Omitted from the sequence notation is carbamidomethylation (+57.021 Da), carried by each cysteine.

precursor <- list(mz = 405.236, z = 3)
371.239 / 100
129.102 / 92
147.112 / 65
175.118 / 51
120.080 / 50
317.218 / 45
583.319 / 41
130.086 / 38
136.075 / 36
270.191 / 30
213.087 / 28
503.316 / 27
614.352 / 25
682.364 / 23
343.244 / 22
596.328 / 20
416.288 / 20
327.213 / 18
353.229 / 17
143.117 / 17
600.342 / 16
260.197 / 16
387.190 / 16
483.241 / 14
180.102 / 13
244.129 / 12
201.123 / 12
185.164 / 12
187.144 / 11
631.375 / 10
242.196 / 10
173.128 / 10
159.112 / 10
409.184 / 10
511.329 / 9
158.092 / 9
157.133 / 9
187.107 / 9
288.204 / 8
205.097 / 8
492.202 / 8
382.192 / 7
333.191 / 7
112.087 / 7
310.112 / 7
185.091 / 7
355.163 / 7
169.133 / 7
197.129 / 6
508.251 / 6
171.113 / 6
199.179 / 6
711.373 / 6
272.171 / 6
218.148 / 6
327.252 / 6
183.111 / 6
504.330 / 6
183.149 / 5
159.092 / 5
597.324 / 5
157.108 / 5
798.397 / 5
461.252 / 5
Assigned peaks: 371.239 -> b3+, 129.102 -> y1-H2O+, 147.112 -> y1+, 317.218 -> y3+, 583.319 -> b5+, 130.086 -> y1-NH3+, 270.191 -> b2+, 213.087 -> PD internal, 503.316 -> y5+, 614.352 -> y6-NH3+, 343.244 -> a3+, 416.288 -> y4+, 353.229 -> b3-H2O+, 143.117 -> GL-CO internal, 260.197 -> y2+, 244.129 -> SVG internal, 631.375 -> y6+, 242.196 -> a2+, 159.112 -> y3++, 187.107 -> SV internal, 112.087 -> immonium R-NH3, 185.091 -> PD-CO internal, 171.113 -> GL internal, 711.373 -> b6+
Interpretation: RLTPDQSVGLK
ID confidence: 0.99
PTMs: none
Elemental formula: C52H92N16O17
Calculated mass: 1212.6826 Da
Backbone bonds with an ion: 8 of 10
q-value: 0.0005
Order not shown by the fragments: R1-L2, P4-D5

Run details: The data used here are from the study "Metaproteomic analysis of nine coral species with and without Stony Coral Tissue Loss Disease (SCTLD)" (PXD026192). Recorded for this sample: organism: Meandrina meandrites; material: coral nubbin (tissue with skeleton). The peptides come from proteins digested with trypsin. Tandem mass spectra were obtained on Orbitrap Fusion Lumos.